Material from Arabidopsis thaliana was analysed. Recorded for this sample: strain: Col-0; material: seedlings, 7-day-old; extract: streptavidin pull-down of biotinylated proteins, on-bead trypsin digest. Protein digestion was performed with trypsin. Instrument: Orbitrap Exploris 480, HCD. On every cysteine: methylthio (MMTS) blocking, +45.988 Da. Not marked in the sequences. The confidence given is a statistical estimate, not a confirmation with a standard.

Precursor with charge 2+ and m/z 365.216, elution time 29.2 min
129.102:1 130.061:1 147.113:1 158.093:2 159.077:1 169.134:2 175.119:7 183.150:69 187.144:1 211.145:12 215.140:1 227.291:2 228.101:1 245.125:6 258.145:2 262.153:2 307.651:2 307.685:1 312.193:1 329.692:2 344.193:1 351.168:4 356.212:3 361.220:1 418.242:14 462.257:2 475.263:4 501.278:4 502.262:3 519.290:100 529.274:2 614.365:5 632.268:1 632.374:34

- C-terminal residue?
  R (arginine).

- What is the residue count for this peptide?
  Number of residues: 7.

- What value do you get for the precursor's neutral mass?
  Mass (neutral) 728.417 Da, computed as (m/z − 1.00728) × 2.

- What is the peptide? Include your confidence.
  PITGVSR (confidence 0.99)

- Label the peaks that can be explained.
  [(158.093, "y1-NH3"), (159.077, "int TG"), (175.119, "y1"), (183.150, "a2"), (187.144, "int IT-CO"), (211.145, "b2"), (215.140, "int IT"), (245.125, "y2-NH3"), (258.145, "int TGV"), (262.153, "y2"), (307.685, "y6-H2O 2+"), (312.193, "b3"), (344.193, "y3-NH3"), (356.212, "precursor-H2O 2+"), (361.220, "y3"), (418.242, "y4"), (501.278, "y5-H2O"), (502.262, "y5-NH3"), (519.290, "y5"), (614.365, "y6-H2O"), (632.374, "y6")]

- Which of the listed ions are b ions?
  b2 and b3.

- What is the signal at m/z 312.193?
  The ion b3 gives the peak at m/z 312.193; it corresponds to the first 3 residues (PIT), charge 1+.

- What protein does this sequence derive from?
  Probable serine/threonine-protein kinase At1g54610 (At1g54610, Q9ZVM9), residues 549 to 555; number of other genes with the same peptide: 4.